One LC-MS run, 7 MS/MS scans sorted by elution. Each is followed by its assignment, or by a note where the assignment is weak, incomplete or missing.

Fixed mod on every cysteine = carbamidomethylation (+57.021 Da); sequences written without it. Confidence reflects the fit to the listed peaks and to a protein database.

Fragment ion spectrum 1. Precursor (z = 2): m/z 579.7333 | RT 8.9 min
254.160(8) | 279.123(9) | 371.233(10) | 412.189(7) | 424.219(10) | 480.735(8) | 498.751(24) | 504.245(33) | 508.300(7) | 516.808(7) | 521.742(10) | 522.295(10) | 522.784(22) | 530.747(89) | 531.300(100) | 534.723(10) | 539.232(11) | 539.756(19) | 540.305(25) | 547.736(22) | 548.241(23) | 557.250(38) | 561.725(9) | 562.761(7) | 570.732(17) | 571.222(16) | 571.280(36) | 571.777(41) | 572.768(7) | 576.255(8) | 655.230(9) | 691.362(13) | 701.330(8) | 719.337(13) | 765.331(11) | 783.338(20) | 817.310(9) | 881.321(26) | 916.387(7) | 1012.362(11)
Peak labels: 504.245 = y4; 254.160 = b2 +RP; 655.230 = b5 +M[Oxidation]SS[Phospho]; 881.321 = b7 +PE; 1012.362 = b8 +M; 557.250 = b5-H3PO4; 279.123 = b5-H3PO4^2; 783.338 = b7-H3PO4; 530.747 = parent-H3PO4^2; 547.736 = parent-CH4SO^2; 570.732 = parent-H2O^2; 571.222 = parent-NH3^2; 548.241 = parent-CH4SO^2+i
Peptide: RPM[Oxidation]SS[Phospho]PEMK [75%]; alternatively RPM[Oxidation]S[Phospho]SPEMK [25%]
The peaks do not settle the modification site.
Taxon: Homo sapiens

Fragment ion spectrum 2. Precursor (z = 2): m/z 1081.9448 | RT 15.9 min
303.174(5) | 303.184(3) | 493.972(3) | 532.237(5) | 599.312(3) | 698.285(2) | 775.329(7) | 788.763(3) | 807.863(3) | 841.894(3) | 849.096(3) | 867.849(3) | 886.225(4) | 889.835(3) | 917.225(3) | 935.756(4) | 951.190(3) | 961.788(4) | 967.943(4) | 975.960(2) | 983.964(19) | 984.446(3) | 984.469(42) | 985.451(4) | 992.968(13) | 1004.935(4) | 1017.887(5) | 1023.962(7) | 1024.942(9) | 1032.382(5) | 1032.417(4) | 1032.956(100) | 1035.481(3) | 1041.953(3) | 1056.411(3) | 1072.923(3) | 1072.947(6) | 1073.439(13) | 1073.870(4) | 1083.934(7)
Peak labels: 303.174 = y2 +QR; 532.237 = y4 +ND; 775.329 = y6 +EN; 867.849 = y14^2; 1017.887 = y17^2 +GNE; 599.312 = b6; 698.285 = y11-H3PO4^2; 1032.956 = parent-H3PO4^2; 1072.947 = parent-H2O^2; 1073.439 = parent-NH3^2
Peptide: KGNEAVAS[Phospho]RDLS[Phospho]ENNDQR [90%]
Chemical formula: C78H133N29O39P2 | Share of listed intensity explained: 46% | Taxon: Homo sapiens

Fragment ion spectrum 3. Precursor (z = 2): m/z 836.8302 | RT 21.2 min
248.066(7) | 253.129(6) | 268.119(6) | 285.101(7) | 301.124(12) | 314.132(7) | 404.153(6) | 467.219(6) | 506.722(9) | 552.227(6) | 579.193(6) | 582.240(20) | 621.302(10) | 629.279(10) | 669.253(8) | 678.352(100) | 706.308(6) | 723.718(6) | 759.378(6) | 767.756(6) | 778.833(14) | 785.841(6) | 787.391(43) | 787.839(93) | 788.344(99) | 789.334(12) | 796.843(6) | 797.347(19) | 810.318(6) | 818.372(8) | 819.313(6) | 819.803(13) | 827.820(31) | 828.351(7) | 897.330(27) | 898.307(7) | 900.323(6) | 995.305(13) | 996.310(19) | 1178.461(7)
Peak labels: 678.352 = y6; 1178.461 = y10; 301.124 = b2 +YH; 582.240 = b5 +GHS; 995.305 = b8 +MS[Phospho]D; 706.308 = y13-H3PO4^2; 897.330 = b8-H3PO4; 787.839 = parent-H3PO4^2; 827.820 = parent-H2O^2; 788.344 = parent-H3PO4^2+i
Peptide: YHGHSMS[Phospho]DPGVSYR [80%]; alternatively YHGHS[Phospho]MSDPGVSYR [5%]
The peaks do not settle the modification site.

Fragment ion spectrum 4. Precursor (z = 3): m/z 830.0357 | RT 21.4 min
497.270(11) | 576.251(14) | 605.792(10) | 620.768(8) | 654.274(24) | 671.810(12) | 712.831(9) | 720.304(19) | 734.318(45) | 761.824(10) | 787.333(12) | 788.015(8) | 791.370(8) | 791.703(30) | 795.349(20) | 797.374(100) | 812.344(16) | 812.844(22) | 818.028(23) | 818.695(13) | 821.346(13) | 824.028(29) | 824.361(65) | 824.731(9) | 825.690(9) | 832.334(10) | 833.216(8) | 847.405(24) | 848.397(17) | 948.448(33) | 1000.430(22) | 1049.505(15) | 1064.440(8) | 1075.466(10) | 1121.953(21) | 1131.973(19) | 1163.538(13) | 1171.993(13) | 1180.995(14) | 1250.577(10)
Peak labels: 734.318 = y6; 847.405 = y7 +I; 948.448 = y8 +T; 1049.505 = y9 +T; 1163.538 = y10 +N; 1250.577 = y11 +S; 1131.973 = y20^2; 787.333 = y21^3 +P; 497.270 = b5; 576.251 = b10^2; 720.304 = b13^2 +SSN; 821.346 = b15^2 +TT; 1064.440 = b19^2; 1121.953 = b20^2 +D; 1171.993 = y21-NH3^2; 654.274 = b12-H2O^2; 761.824 = b14-H2O^2; 812.344 = b15-H2O^2; 812.844 = b15-NH3^2; 797.374 = parent-H3PO4^3; 824.028 = parent-H2O^3; 824.361 = parent-NH3^3
Peptide: KPDGVKES[Phospho]TESSNTTIEDEDVK [60%]; alternatively KPDGVKEST[Phospho]ESSNTTIEDEDVK [25%]; alternatively KPDGVKESTES[Phospho]SNTTIEDEDVK [10%]
The peaks do not settle the modification site.
Taxon: Homo sapiens

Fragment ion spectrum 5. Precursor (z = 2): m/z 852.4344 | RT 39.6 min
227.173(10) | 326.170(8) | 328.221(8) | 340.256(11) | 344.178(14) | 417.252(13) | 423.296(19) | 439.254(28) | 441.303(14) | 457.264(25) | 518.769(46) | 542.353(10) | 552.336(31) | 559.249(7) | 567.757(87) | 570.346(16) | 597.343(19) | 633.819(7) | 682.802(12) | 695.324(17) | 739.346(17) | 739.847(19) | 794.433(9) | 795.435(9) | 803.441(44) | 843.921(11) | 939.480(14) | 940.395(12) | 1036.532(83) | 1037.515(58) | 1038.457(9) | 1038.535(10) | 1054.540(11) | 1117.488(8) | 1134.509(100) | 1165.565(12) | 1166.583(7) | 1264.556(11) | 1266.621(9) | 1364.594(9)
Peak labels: 417.252 = y3 +KNR; 695.324 = y5 +PT[Phospho]; 940.395 = y7 +MN; 1134.509 = y9 +PP; 567.757 = y9^2; 1364.594 = y11 +TE; 682.802 = y11^2; 739.346 = y12^2 +L; 227.173 = b2 +IL; 340.256 = b3 +L; 441.303 = b4 +T; 570.346 = b5 +E; 597.343 = y5-H3PO4; 939.480 = y8-H3PO4; 1036.532 = y9-H3PO4; 1117.488 = y9-NH3; 518.769 = y9-H3PO4^2; 559.249 = y9-NH3^2; 1165.565 = y10-H3PO4; 1266.621 = y11-H3PO4; 633.819 = y11-H3PO4^2; 423.296 = b4-H2O; 552.336 = b5-H2O; 542.353 = a5; 803.441 = parent-H3PO4^2; 843.921 = parent-NH3^2; 326.170 = internal-LTE-H2O; 328.221 = internal-LLT; 344.178 = internal-LTE; 457.264 = internal-LLTE; 739.847 = y12^2+i
Peptide: ILLTEPPMNPT[Phospho]KNR [99%]
Chemical formula: C71H123N20O24PS | Share of listed intensity explained: 82% | Taxon: Homo sapiens

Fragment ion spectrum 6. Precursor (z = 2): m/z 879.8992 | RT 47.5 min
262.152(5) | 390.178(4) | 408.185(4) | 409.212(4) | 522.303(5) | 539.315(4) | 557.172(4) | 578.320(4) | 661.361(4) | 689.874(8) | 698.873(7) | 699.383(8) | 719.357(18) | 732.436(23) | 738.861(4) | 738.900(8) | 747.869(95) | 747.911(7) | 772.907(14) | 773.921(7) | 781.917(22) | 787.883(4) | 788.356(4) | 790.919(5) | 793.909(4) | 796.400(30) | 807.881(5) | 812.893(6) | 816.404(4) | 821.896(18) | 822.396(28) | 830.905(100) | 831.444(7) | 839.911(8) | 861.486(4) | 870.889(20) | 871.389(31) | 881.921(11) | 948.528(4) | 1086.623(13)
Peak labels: 262.152 = y2 +SR; 409.212 = y3 +F; 522.303 = y4 +L; 732.436 = y6 +PL; 861.486 = y7 +E; 1086.623 = y9 +PK; 719.357 = y12^2 +PSS[Phospho]; 747.869 = y13^2 +G; 796.400 = y14^2 +P; 578.320 = y10-H3PO4^2; 698.873 = y13-H3PO4^2; 738.861 = y13-H2O^2; 787.883 = y14-NH3^2; 408.185 = b5-H3PO4; 830.905 = parent-H3PO4^2; 870.889 = parent-H2O^2; 871.389 = parent-NH3^2
Peptide: S[Phospho]PGPSS[Phospho]PKEPLLFSR [98%]
Chemical formula: C72H117N19O28P2 | Share of listed intensity explained: 66% | Taxon: Homo sapiens

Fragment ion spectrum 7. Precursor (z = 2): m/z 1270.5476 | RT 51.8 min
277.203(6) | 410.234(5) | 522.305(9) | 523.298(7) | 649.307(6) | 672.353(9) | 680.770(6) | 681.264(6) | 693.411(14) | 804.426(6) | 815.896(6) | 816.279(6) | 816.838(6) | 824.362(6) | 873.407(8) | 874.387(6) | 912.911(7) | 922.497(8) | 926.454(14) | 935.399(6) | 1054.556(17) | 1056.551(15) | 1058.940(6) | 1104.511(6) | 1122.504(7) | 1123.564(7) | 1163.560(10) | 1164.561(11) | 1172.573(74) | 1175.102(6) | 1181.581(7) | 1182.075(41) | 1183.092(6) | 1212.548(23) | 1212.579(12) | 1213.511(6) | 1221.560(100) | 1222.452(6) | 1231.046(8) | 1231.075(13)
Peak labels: 522.305 = y4; 922.497 = y8; 926.454 = b8; 1054.556 = b9 +K; 1221.560 = b10 +S[Phospho]; 804.426 = y7-NH3; 1123.564 = b10-H3PO4
Peptide: SLPELDRDKS[Phospho]DS[Phospho]DTEGLLFSR [85%]
Chemical formula: C100H164N28O45P2 | Share of listed intensity explained: 31% | Taxon: Homo sapiens

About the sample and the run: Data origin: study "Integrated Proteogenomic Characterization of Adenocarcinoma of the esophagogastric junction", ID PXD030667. The sample is from Homo sapiens. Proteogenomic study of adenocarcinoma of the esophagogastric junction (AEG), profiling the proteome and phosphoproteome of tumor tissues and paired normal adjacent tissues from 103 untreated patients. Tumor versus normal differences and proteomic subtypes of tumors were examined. The protease used was trypsin. MS used: autoflex.